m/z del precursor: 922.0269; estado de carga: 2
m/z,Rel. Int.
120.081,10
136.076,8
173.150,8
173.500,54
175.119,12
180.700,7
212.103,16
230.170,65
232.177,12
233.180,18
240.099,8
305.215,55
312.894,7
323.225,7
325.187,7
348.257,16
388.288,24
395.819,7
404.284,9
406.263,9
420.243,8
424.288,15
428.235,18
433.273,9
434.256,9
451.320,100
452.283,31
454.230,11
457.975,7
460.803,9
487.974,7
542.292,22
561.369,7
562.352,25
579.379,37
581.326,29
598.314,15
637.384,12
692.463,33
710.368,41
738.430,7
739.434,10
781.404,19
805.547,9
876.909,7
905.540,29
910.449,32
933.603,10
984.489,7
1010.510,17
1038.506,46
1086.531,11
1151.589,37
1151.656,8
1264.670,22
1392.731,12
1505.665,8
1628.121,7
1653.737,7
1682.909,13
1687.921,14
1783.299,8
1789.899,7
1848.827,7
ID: (+304.21)-FEEAEQIIQK(+304.21) (99%)
Mods: a TMTpro tag on the N-terminus and a TMTpro tag on K10
Formula: C71[13C]14H137N15[15N]4O25
Theoretical neutral mass: 1842.0384 Da
Precursor error: +0.5 ppm
Matched intensity: 51%
Protein match: Solute carrier family 22 member 4 (Slc22a4, Q9R141)
Protein's organism: Rattus norvegicus
Precursor neutral mass: 1842.039 Da
Order not shown by the fragments: none
Peaks accounted for:
mz,ion
451.320,y1
579.379,y2
692.463,y3
805.547,y4
933.603,y5
452.283,b1
581.326,b2
710.368,b3
781.404,b4
910.449,b5
1038.506,b6
1151.589,b7
1264.670,b8
1392.731,b9
561.369,y2-H2O
562.352,y2-NH3
424.288,a1
1010.510,a6
120.081,immonium F
305.215,cleaved tag

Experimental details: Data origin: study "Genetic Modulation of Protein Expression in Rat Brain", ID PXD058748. In terms of species, the sample is from Rattus norvegicus. The sample: material: whole brain. Proteins were cut into peptides with trypsin. Fragmentation: HCD; instrument: Orbitrap Fusion.